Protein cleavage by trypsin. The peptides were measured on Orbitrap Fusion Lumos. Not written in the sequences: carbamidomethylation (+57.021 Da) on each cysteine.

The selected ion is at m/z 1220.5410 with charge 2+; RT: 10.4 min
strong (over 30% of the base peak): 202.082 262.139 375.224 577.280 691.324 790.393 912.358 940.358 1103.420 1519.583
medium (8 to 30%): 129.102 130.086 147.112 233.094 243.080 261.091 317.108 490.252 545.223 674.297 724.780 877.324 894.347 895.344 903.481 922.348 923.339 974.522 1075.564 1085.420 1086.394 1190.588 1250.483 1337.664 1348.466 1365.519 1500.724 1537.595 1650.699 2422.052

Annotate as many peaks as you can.
y1 (147.11) | y2 (262.14) | y3 (375.22) | y4 (490.25) | y5 (577.28) | y6 (691.32) | y7 (790.39) | y8 (903.48) | y9 (974.52) | y10 (1075.56) | y11 (1190.59) | y12 (1337.66) | y13 (1500.72) | b2 (261.09) | b8 (940.36) | b9 (1103.42) | b10 (1250.48) | b11 (1365.52) | b13 (1537.60) | b14 (1650.70) | y1-H2O (129.10) | y1-NH3 (130.09) | y6-NH3 (674.30) | b2-H2O (243.08) | b8-H2O (922.35) | b8-NH3 (923.34) | b9-H2O (1085.42) | b9-NH3 (1086.39) | b11-NH3 (1348.47) | b12-H2O 2+ (724.78) | b13-H2O (1519.58) | a2 (233.09) | a8 (912.36) | int. NS (202.08) | int. NSD (317.11)

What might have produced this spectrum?
EMEQNNGHYFDTAIVNSDLDK 0.99

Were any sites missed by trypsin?
No missed cleavages.

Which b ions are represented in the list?
b2, b8, b9, b10, b11, b13 and b14.